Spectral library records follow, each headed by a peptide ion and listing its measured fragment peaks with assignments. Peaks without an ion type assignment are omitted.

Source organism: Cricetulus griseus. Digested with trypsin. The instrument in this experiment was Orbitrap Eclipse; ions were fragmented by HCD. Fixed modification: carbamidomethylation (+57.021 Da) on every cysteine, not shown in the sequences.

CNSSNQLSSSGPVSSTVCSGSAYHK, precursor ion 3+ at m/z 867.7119
{"mz": 243.110, "int": 7} [int(NQ)]|{"mz": 258.053, "int": 9} [b2-17]|{"mz": 275.080, "int": 49} [b2]|{"mz": 284.170, "int": 24} [y2]|{"mz": 362.112, "int": 17} [b3]|
{"mz": 431.134, "int": 10} [b4-18]|{"mz": 447.234, "int": 13} [y3]|{"mz": 455.195, "int": 15} [y8(2+)]|{"mz": 563.191, "int": 8} [b5]|{"mz": 605.311, "int": 8} [y5]|
{"mz": 642.281, "int": 32} [y12(2+)]|{"mz": 662.327, "int": 21} [y6]|{"mz": 674.211, "int": 15} [b6-17]|{"mz": 691.246, "int": 21} [b6]|{"mz": 740.347, "int": 31} [y14(2+)]|
{"mz": 749.359, "int": 33} [y7]|{"mz": 768.851, "int": 35} [y15(2+)]|{"mz": 787.303, "int": 20} [b7-17]|{"mz": 804.327, "int": 19} [b7]|{"mz": 812.370, "int": 14} [y16(2+)]|
{"mz": 855.894, "int": 21} [y17(2+)]|{"mz": 862.048, "int": 8} [precursor-17(3+)]|{"mz": 873.359, "int": 9} [b8-18]|{"mz": 874.341, "int": 15} [b8-17]|{"mz": 891.361, "int": 14} [b8]|
{"mz": 899.404, "int": 53} [y18(2+)]|{"mz": 909.385, "int": 100} [y8]|{"mz": 955.944, "int": 35} [y19(2+)]|{"mz": 1008.450, "int": 61} [y9]|{"mz": 1019.981, "int": 14} [y20(2+)]|
{"mz": 1076.998, "int": 15} [y21(2+)]|{"mz": 1104.437, "int": 15} [b11-18]|{"mz": 1109.503, "int": 33} [y10]|{"mz": 1120.517, "int": 18} [y22(2+)]|{"mz": 1122.455, "int": 9} [b11]|
{"mz": 1164.028, "int": 24} [y23(2+)]|{"mz": 1196.529, "int": 50} [y11]|{"mz": 1221.064, "int": 8} [y24(2+)]|{"mz": 1283.571, "int": 88} [y12]|{"mz": 1479.705, "int": 26} [y14]|
{"mz": 1536.714, "int": 19} [y15]|{"mz": 1710.753, "int": 8} [y17]
Certainty: 99%